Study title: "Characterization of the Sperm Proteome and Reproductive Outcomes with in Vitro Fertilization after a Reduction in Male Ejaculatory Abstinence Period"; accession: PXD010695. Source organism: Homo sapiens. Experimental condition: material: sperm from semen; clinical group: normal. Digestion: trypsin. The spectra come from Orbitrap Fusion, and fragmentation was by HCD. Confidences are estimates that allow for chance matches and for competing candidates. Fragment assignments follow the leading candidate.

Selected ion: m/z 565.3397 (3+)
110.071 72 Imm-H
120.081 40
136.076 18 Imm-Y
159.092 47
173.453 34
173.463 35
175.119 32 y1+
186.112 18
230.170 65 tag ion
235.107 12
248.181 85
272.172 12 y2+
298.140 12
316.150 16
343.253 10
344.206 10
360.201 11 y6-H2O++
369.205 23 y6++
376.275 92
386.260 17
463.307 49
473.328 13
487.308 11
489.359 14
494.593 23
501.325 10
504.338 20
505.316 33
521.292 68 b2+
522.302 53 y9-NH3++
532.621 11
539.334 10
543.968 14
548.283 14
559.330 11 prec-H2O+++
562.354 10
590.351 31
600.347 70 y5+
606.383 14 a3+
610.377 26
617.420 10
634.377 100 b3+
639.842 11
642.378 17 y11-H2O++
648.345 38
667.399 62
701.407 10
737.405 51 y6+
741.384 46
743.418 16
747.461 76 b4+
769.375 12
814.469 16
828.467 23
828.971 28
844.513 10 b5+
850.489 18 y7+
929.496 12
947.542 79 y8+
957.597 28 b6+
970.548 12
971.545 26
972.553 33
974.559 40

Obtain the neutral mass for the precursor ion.
With 1.00728 as the proton mass, (m/z − 1.00728) × 3 = 1692.997 Da.

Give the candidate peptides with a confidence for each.
[TMT6plex]-YQILPLHSQIPR 90%